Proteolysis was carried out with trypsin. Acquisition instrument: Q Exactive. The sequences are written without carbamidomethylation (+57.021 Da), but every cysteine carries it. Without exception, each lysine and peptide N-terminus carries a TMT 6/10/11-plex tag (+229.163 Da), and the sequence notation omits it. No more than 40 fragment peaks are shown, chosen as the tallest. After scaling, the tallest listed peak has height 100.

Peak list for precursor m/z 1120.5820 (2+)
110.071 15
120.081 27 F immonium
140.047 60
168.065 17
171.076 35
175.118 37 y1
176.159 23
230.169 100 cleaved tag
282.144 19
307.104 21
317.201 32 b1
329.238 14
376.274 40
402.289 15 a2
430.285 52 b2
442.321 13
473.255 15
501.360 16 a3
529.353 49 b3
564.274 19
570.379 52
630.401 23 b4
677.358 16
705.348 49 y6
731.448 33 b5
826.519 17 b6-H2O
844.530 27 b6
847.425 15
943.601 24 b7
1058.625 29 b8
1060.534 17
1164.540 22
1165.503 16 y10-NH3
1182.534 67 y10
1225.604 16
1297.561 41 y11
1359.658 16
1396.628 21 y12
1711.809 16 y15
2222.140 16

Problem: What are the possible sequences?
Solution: SLVTTLVN[+0.9840]QFSDSENSIR
Probability: 99%

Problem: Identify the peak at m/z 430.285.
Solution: m/z 430.285, ion b2, the first 2 residues (SL), charge 1+.

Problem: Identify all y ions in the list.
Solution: y1, y6, y10, y11, y12 and y15.